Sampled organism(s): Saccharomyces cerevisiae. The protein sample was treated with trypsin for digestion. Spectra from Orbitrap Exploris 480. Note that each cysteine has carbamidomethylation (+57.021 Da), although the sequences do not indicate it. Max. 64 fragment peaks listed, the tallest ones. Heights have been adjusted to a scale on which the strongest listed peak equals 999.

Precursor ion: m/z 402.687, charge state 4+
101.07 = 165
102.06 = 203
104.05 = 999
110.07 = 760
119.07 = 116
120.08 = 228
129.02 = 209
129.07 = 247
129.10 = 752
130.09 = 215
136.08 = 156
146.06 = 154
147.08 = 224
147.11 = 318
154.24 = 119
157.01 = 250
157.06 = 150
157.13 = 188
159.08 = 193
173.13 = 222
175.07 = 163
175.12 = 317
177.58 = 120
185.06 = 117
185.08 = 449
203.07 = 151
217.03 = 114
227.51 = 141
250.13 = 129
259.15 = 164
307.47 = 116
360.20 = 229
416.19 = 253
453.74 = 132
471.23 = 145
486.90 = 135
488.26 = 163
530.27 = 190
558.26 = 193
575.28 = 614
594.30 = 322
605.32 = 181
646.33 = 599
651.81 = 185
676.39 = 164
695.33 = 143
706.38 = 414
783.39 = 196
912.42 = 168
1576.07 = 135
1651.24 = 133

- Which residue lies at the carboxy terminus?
  Arginine, i.e. R.

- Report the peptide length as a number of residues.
  14 residues in total.

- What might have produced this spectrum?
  {"MSSDKFEHASQNAR": "high"}

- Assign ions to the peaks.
  175.12 -> y(1) +R, 360.20 -> y(3) +NA, 488.26 -> y(4) +Q, 575.28 -> y(5) +S, 646.33 -> y(6) +A, 783.39 -> y(7) +H, 912.42 -> y(8) +E, 594.30 -> y(10)^2 +KF, 651.81 -> y(11)^2 +D, 695.33 -> y(12)^2 +S, 471.23 -> y(4)-NH3, 558.26 -> y(5)-NH3, 147.08 -> internal-SS-CO, 157.06 -> internal-SS-H2O, 159.08 -> internal-AS, 175.07 -> internal-SS, 203.07 -> internal-SD, 101.07 -> Q immonium, 102.06 -> E immonium, 104.05 -> M immonium, 110.07 -> H immonium, 120.08 -> F immonium

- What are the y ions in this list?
  y1, y3, y4, y5, y6, y7, y8, y10, y11 and y12.

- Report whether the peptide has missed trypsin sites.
  missed=1; after K5.

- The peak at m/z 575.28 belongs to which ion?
  m/z: 575.28 | Ion: y(5) | Description: the last 5 residues (SQNAR), charge 1+